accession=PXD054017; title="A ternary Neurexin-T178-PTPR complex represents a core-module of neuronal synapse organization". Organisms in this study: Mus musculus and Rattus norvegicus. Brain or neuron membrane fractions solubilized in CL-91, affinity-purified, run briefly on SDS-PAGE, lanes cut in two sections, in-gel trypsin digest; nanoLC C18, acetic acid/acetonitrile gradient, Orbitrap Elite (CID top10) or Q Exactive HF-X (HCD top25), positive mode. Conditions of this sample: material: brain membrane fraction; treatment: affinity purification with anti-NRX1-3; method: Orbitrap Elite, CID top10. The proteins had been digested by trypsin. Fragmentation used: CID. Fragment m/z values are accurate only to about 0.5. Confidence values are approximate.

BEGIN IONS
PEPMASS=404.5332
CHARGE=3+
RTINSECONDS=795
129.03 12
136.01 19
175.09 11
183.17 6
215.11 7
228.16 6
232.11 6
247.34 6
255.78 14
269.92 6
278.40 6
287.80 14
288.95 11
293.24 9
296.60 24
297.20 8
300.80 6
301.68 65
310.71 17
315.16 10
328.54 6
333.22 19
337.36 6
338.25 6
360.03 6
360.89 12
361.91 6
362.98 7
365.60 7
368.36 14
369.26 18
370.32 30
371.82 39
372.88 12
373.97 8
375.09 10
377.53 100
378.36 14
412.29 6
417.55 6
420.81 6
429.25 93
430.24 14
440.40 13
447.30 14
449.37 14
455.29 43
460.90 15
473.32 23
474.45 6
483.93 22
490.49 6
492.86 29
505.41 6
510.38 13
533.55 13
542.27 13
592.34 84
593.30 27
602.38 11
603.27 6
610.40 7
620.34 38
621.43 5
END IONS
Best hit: unknown